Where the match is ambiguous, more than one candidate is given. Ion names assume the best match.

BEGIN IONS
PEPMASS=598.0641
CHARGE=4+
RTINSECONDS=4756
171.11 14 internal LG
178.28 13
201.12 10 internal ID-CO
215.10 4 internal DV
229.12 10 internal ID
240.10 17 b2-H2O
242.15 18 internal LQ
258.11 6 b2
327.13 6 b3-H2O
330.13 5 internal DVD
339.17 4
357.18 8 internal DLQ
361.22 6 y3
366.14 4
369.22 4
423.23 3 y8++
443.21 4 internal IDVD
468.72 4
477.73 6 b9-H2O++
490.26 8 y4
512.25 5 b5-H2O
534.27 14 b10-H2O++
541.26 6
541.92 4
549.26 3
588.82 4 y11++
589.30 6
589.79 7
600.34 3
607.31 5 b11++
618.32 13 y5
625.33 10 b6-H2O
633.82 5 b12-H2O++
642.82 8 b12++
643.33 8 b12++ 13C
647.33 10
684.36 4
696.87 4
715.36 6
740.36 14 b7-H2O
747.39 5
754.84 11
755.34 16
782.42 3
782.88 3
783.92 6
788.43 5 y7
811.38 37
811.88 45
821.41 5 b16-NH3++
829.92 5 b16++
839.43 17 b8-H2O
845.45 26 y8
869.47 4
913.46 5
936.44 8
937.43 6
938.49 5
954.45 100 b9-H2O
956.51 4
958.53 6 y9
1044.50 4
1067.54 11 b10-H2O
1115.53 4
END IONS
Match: EQSGKIDVDLQAFLGGLQEVSR
Match probability: 90%
Elemental formula: C103H169N29O36
Cleavages seen: 10 of 21
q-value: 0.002
Protein's organism: Bacillus subtilis
Order not shown by the fragments: E1-Q2, S3-Q11, V20-R22

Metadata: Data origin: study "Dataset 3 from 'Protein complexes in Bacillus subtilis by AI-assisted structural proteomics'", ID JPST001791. Source organism: Bacillus subtilis subsp. subtilis str. 168. Proteins were cut into peptides with trypsin. Spectrometer: Orbitrap Fusion Lumos.